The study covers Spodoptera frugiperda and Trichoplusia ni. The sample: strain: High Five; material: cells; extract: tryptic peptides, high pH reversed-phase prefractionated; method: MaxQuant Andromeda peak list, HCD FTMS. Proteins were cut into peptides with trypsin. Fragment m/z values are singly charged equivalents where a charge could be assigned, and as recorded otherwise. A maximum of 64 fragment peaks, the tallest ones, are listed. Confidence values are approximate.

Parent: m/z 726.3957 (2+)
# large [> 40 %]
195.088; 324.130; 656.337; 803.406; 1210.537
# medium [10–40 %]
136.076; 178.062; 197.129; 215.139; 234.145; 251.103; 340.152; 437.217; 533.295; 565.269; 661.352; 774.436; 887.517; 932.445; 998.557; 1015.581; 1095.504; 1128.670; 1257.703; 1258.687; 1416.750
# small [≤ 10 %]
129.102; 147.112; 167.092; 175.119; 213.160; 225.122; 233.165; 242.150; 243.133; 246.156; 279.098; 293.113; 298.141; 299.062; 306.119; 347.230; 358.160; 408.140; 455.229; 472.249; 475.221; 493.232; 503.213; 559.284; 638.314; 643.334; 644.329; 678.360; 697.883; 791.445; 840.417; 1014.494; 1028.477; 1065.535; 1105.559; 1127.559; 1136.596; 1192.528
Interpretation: GHELQLLQGELSK
ID confidence: 99%
Formula: C63H106N18O21 | Theoretical neutral mass: 1450.7780 Da | Explained intensity: 37% | Cleavages seen: 11 of 12 | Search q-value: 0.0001 | Species: Trichoplusia ni | Order not shown by the fragments: G9-E10
Fragment assignments:
147.112 y1
234.145 y2
347.230 y3
533.295 y5
661.352 y6
774.436 y7
887.517 y8
1015.581 y9
1128.670 y10
1257.703 y11
697.883 y12++
195.088 b2
324.130 b3
437.217 b4
565.269 b5
678.360 b6
791.445 b7
1105.559 b10
129.102 y1-H2O
643.334 y6-H2O
644.329 y6-NH3
998.557 y9-NH3
306.119 b3-H2O
167.092 a2